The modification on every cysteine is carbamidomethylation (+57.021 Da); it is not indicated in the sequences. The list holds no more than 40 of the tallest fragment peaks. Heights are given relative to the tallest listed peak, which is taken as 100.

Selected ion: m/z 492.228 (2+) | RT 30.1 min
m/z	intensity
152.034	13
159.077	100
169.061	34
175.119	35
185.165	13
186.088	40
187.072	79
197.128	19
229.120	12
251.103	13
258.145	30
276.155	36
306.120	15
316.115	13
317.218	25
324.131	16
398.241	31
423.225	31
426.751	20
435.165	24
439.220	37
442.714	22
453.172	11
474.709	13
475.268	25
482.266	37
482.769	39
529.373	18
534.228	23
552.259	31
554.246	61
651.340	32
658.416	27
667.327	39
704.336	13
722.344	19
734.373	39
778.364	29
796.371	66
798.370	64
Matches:
- GQM[Oxidation]VEFEK (fairly confident)
Modified residues: oxidation on M3; Backbone bonds with an ion: 5 of 7; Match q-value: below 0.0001; Observed mass: 982.441 Da; Order not shown by the fragments: G1-Q2, E7-K8
Peak annotations: 276.155 (y2), 423.225 (y3), 552.259 (y4), 651.340 (y5), 798.370 (y6), 186.088 (b2), 258.145 (y2-H2O), 734.373 (y6-CH4SO), 169.061 (b2-NH3)
Probable co-eluting peptide: EGHEVIGIK [z=2] - 187.072 (b2), 317.218 (y3), 324.131 (b3), 453.172 (b4), 529.373 (y5), 658.416 (y6), 722.344 (b7)

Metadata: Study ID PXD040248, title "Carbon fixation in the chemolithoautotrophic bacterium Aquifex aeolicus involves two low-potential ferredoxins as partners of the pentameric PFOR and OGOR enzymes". Origin (species): Aquifex aeolicus. The digest was prepared with trypsin. MS/MS on Q Exactive, fragmentation by HCD.